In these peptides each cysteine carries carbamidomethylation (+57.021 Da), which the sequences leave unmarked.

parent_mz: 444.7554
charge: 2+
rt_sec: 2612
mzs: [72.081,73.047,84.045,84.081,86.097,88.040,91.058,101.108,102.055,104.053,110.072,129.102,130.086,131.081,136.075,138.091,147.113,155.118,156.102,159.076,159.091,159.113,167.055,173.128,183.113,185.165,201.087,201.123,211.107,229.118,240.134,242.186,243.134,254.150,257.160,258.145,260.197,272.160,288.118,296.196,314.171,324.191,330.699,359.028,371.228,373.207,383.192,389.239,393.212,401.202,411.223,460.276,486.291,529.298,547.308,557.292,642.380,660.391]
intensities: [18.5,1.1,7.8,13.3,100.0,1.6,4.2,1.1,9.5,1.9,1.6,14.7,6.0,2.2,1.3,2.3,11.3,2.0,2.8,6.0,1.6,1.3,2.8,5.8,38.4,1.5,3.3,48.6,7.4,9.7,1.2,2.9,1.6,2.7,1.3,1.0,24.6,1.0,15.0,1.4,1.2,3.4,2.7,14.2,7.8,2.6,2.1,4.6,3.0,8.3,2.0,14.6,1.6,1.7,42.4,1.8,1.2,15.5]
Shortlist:
  EVLSAELK [99%]
PTMs: none
Precursor mass error: -0.2 ppm
Matched intensity: 80%
Bond coverage: 6 of 7
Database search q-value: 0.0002
Protein: Glutathione S-transferase rho (A0A8P4G7K0)
Protein positions: 116-123
Taxon: Dicentrarchus labrax
Order not shown by the fragments: E1-V2
Fragment annotation: 72.081 imm V, 84.045 imm E-H2O, 84.081 imm K-NH3, 86.097 imm L/I, 101.108 imm K, 102.055 a1, 129.102 y1-H2O, 130.086 y1-NH3, 131.081 int SA-CO, 147.113 y1, 159.076 int SA, 201.087 int AE, 201.123 a2, 211.107 b2-H2O, 229.118 b2, 242.186 y2-H2O, 243.134 int EL, 254.150 int LSA-H2O, 260.197 y2, 272.160 int LSA, 288.118 int SAE, 314.171 int AEL, 324.191 b3-H2O, 330.699 y6++, 371.228 y3-H2O, 389.239 y3, 401.202 int LSAE, 411.223 b4-H2O, 460.276 y4, 529.298 y5-H2O, 547.308 y5, 642.380 y6-H2O, 660.391 y6

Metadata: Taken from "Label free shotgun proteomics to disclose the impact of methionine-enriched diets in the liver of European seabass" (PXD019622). Derived from Dicentrarchus labrax. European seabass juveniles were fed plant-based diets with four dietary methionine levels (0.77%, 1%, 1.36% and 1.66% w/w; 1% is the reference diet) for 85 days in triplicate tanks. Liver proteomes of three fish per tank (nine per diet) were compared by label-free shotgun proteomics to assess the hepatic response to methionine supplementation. Conditions of this sample: material: liver; time: 85 days of feeding. The sample was digested using trypsin. Mass spectrometer used: Q Exactive.